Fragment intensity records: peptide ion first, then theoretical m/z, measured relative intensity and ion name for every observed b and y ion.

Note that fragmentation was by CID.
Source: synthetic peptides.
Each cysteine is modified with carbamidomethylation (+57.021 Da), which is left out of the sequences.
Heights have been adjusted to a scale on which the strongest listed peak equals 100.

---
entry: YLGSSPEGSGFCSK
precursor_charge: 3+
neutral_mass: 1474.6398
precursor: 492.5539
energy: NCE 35
peak_list:
  - {moz: 1055.446, h: 1, ann: "y10"}
  - {moz: 968.414, h: 1, ann: "y9"}
  - {moz: 935.411, h: 1, ann: "b10"}
  - {moz: 878.389, h: 1, ann: "b9"}
  - {moz: 871.361, h: 1, ann: "y8"}
  - {moz: 791.357, h: 1, ann: "b8"}
  - {moz: 742.319, h: 10, ann: "y7"}
  - {moz: 734.336, h: 8, ann: "b7"}
  - {moz: 685.297, h: 3, ann: "y6"}
  - {moz: 656.796, h: 5, ann: "y13^2"}
  - {moz: 605.293, h: 4, ann: "b6"}
  - {moz: 600.253, h: 79, ann: "y12^2"}
  - {moz: 598.265, h: 14, ann: "y5"}
  - {moz: 571.743, h: 2, ann: "y11^2"}
  - {moz: 541.244, h: 8, ann: "y4"}
  - {moz: 528.227, h: 8, ann: "y10^2"}
  - {moz: 508.240, h: 4, ann: "b5"}
  - {moz: 484.711, h: 10, ann: "y9^2"}
  - {moz: 436.184, h: 3, ann: "y8^2"}
  - {moz: 421.208, h: 7, ann: "b4"}
  - {moz: 394.175, h: 5, ann: "y3"}
  - {moz: 371.663, h: 10, ann: "y7^2"}
  - {moz: 343.152, h: 4, ann: "y6^2"}
  - {moz: 334.176, h: 4, ann: "b3"}
  - {moz: 299.636, h: 2, ann: "y5^2"}
  - {moz: 277.155, h: 100, ann: "b2"}
  - {moz: 271.126, h: 1, ann: "y4^2"}
  - {moz: 234.145, h: 4, ann: "y2"}
  - {moz: 147.113, h: 1, ann: "y1"}

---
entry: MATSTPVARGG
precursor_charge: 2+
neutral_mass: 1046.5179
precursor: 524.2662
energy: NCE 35
peak_list:
  - {moz: 972.493, h: 1, ann: "b10"}
  - {moz: 916.485, h: 3, ann: "y10"}
  - {moz: 915.472, h: 1, ann: "b9"}
  - {moz: 845.448, h: 19, ann: "y9"}
  - {moz: 759.371, h: 1, ann: "b8"}
  - {moz: 744.400, h: 13, ann: "y8"}
  - {moz: 688.333, h: 1, ann: "b7"}
  - {moz: 657.368, h: 14, ann: "y7"}
  - {moz: 589.265, h: 1, ann: "b6"}
  - {moz: 556.320, h: 100, ann: "y6"}
  - {moz: 492.212, h: 33, ann: "b5"}
  - {moz: 486.750, h: 41, ann: "b10^2"}
  - {moz: 459.267, h: 9, ann: "y5"}
  - {moz: 458.239, h: 10, ann: "b9^2"}
  - {moz: 423.227, h: 15, ann: "y9^2"}
  - {moz: 391.165, h: 3, ann: "b4"}
  - {moz: 360.199, h: 6, ann: "y4"}
  - {moz: 329.188, h: 6, ann: "y7^2"}
  - {moz: 304.133, h: 8, ann: "b3"}
  - {moz: 289.162, h: 6, ann: "y3"}
  - {moz: 230.137, h: 13, ann: "y5^2"}
  - {moz: 203.085, h: 7, ann: "b2"}

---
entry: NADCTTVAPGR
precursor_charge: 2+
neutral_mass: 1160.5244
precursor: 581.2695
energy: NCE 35
peak_list:
  - {moz: 987.420, h: 1, ann: "b10"}
  - {moz: 976.452, h: 15, ann: "y9"}
  - {moz: 930.399, h: 3, ann: "b9"}
  - {moz: 861.425, h: 18, ann: "y8"}
  - {moz: 833.346, h: 31, ann: "b8"}
  - {moz: 762.309, h: 38, ann: "b7"}
  - {moz: 701.394, h: 17, ann: "y7"}
  - {moz: 663.240, h: 14, ann: "b6"}
  - {moz: 600.346, h: 40, ann: "y6"}
  - {moz: 562.193, h: 39, ann: "b5"}
  - {moz: 524.248, h: 5, ann: "y10^2"}
  - {moz: 499.299, h: 32, ann: "y5"}
  - {moz: 488.729, h: 24, ann: "y9^2"}
  - {moz: 461.145, h: 9, ann: "b4"}
  - {moz: 431.216, h: 2, ann: "y8^2"}
  - {moz: 400.230, h: 100, ann: "y4"}
  - {moz: 329.193, h: 66, ann: "y3"}
  - {moz: 301.114, h: 4, ann: "b3"}
  - {moz: 186.087, h: 6, ann: "b2"}
  - {moz: 175.119, h: 6, ann: "y1"}

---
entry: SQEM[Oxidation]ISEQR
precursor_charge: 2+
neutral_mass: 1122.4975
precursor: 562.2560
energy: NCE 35
peak_list:
  - {moz: 949.393, h: 6, ann: "b8"}
  - {moz: 908.414, h: 85, ann: "y7"}
  - {moz: 821.335, h: 11, ann: "b7"}
  - {moz: 779.372, h: 36, ann: "y6"}
  - {moz: 692.292, h: 10, ann: "b6"}
  - {moz: 632.336, h: 33, ann: "y5"}
  - {moz: 605.260, h: 40, ann: "b5"}
  - {moz: 519.252, h: 100, ann: "y4"}
  - {moz: 492.176, h: 16, ann: "b4"}
  - {moz: 454.711, h: 11, ann: "y7^2"}
  - {moz: 432.220, h: 26, ann: "y3"}
  - {moz: 390.189, h: 2, ann: "y6^2"}
  - {moz: 345.140, h: 11, ann: "b3"}
  - {moz: 316.672, h: 1, ann: "y5^2"}
  - {moz: 303.178, h: 30, ann: "y2"}
  - {moz: 260.130, h: 1, ann: "y4^2"}
  - {moz: 216.098, h: 27, ann: "b2"}
  - {moz: 175.119, h: 4, ann: "y1"}

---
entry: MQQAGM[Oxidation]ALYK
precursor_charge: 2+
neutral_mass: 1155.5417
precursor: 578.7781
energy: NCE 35
peak_list:
  - {moz: 1025.508, h: 2, ann: "y9"}
  - {moz: 1010.443, h: 10, ann: "b9"}
  - {moz: 897.450, h: 100, ann: "y8"}
  - {moz: 847.380, h: 12, ann: "b8"}
  - {moz: 769.391, h: 45, ann: "y7"}
  - {moz: 734.296, h: 4, ann: "b7"}
  - {moz: 698.354, h: 43, ann: "y6"}
  - {moz: 663.259, h: 2, ann: "b6"}
  - {moz: 641.333, h: 5, ann: "y5"}
  - {moz: 516.224, h: 2, ann: "b5"}
  - {moz: 513.258, h: 9, ann: "y9^2"}
  - {moz: 494.297, h: 7, ann: "y4"}
  - {moz: 459.202, h: 14, ann: "b4"}
  - {moz: 449.229, h: 27, ann: "y8^2"}
  - {moz: 423.260, h: 4, ann: "y3"}
  - {moz: 388.165, h: 15, ann: "b3"}
  - {moz: 385.199, h: 1, ann: "y7^2"}
  - {moz: 321.170, h: 1, ann: "y5^2"}
  - {moz: 310.176, h: 16, ann: "y2"}
  - {moz: 260.106, h: 36, ann: "b2"}